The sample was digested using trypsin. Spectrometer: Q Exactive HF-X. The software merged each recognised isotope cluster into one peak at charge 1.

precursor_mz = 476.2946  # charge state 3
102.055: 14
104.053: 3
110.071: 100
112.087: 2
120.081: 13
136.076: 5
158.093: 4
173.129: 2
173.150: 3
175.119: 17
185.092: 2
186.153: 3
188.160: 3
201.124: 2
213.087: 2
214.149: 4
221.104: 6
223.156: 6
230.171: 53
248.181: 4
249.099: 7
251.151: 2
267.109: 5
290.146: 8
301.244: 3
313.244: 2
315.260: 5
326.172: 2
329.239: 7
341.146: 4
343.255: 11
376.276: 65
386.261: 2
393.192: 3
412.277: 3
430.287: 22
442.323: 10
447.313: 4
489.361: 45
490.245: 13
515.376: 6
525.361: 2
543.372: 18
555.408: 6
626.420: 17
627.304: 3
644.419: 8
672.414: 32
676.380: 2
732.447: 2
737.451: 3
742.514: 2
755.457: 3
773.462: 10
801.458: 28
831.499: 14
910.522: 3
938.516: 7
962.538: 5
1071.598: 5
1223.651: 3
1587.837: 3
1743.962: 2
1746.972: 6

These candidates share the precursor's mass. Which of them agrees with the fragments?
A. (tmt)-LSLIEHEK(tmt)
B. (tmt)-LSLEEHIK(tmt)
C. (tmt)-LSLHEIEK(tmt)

Candidate B. b and y ions with a match: 4 for A, 10 for B and 4 for C.

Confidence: high
Peak assignments: {"y1": 376.276, "y2": 489.361, "y3": 626.420, "y4": 755.457, "b1": 343.255, "b2": 430.287, "b3": 543.372, "b4": 672.414, "b5": 801.458, "b6": 938.516, "y4-H2O": 737.451, "b2-H2O": 412.277, "b3-H2O": 525.361, "a1": 315.260, "a3": 515.376, "a4": 644.419, "a5": 773.462, "a6": 910.522, "int SL-CO": 173.129, "int SL": 201.124, "int HI-CO": 223.156, "int EH-H2O": 249.099, "int HI": 251.151, "int EH": 267.109, "Imm-E": 102.055, "Imm-H": 110.071, "tag ion": 230.171}